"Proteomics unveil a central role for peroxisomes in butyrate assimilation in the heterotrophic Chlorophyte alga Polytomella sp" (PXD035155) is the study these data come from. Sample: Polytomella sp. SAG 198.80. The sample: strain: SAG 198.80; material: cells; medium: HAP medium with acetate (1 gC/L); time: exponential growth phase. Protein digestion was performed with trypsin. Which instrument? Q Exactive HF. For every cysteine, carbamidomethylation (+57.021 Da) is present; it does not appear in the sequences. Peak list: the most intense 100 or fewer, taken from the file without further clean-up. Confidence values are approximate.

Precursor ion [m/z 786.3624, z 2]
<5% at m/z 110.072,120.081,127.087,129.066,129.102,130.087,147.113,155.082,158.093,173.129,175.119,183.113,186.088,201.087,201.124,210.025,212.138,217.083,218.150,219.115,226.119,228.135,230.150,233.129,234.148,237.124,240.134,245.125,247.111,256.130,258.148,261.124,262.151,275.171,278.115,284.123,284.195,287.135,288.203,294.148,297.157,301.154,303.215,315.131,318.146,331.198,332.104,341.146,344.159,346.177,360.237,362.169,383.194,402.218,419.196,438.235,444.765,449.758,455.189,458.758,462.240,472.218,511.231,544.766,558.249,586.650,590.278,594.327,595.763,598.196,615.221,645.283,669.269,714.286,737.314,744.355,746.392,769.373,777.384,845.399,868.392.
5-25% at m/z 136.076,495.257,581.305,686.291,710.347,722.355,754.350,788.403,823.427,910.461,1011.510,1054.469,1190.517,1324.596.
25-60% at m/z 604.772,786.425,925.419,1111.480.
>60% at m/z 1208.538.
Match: VTYPGEGNCVGYGAK
Probability: 99%
Mods: only the fixed ones
Elemental formula: C68H102N18O23S
Calculated monoisotopic mass: 1570.7086 Da
Mass error: +1.1 ppm
Bond coverage: 13 of 14
Residues whose order the peaks leave open: V1-T2
Explained peaks: y12 = 1208.538; y11 = 1111.480; y12++ = 604.772; y9 = 925.419; y10 = 1054.469; y5 = 495.257; y12-H2O = 1190.517; y7 = 754.350; imm. Y = 136.076; y6 = 594.327; y8 = 868.392; y12-H2O++ = 595.763; internal-PGEGN = 455.189; y4 = 438.235; y1-H2O = 129.102; y3 = 275.171; internal-PGE = 284.123; b3-H2O = 346.177; internal-PGEGNC = 615.221; b2-H2O = 183.113; b2 = 201.124; a2 = 173.129; internal-PG = 155.082; internal-YP-CO = 233.129; y1 = 147.113; internal-TYP = 362.169; internal-PGEG = 341.146; y2 = 218.150; internal-YP = 261.124; internal-YPG = 318.146; internal-TYP-H2O = 344.159; y1-NH3 = 130.087; internal-GNC = 332.104; y3-NH3 = 258.148; internal-GYG = 278.115; internal-PG-CO = 127.087; internal-GA = 129.066